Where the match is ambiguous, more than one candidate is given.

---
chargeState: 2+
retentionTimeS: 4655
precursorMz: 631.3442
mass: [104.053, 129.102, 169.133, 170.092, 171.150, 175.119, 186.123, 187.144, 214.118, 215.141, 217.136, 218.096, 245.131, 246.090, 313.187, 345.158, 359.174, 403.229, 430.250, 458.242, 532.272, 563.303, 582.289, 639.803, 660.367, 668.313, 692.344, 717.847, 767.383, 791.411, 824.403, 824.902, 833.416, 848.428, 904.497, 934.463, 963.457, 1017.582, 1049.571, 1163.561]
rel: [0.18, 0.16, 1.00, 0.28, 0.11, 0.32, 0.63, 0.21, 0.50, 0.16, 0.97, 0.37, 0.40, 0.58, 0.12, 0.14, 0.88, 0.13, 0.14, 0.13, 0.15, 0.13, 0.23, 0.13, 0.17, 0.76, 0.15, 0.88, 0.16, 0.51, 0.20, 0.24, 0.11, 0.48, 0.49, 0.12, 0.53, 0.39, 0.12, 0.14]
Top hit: LTLTGNLGDVMK [0.90]
Explained intensity: 7%; Bond coverage: 3 of 11; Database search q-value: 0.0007
Interpreted peaks: M immonium = 104.053, y1-H2O = 129.102, a2 = 187.144, b2 = 215.141, y8 = 833.416, y9 = 934.463
Likely interfering peptide: LMNVVGDSIDGMKELDR/3 at m/z 631.31, with y1 = 175.119, b2 = 245.131, b3 = 359.174, y3 = 403.229, b4 = 458.242, y4 = 532.272, y5 = 660.367, y6 = 791.411, y7 = 848.428, y8 = 963.457

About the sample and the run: The proteins were cleaved with trypsin. Mass spectrometer Orbitrap Exploris 480, fragmentation HCD.